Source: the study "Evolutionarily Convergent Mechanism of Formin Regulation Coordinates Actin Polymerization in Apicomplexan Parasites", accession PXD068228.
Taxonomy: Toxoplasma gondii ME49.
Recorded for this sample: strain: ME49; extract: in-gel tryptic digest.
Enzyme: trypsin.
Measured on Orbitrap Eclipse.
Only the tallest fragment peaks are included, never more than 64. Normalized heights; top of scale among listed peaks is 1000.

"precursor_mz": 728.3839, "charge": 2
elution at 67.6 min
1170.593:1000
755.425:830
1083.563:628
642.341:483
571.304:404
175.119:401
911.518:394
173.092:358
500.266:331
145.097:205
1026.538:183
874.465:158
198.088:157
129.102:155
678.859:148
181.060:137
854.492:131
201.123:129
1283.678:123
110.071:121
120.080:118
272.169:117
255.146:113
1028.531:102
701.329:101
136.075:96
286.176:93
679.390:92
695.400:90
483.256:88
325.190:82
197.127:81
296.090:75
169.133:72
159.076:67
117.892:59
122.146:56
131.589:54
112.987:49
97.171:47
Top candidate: TALSGDGVLAAPMPR
ID confidence: near certain
Modified residues: none | Elemental formula: C62H106N18O20S | Monoisotopic mass: 1454.7551 Da | Mass error: -1.3 ppm | Backbone bonds with an ion: 12 of 14 | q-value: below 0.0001 | Taxon: Toxoplasma gondii | Measured neutral mass: 1454.753 Da
Assigned peaks:
- 1170.593: y12
- 755.425: y7
- 1083.563: y11
- 642.341: y6
- 571.304: y5
- 175.119: y1
- 911.518: y9
- 173.092: b2
- 500.266: y4
- 145.097: a2
- 1026.538: y10
- 854.492: y8
- 201.123: internal-LS
- 1283.678: y13
- 272.169: y2
- 255.146: y2-NH3
- 286.176: b3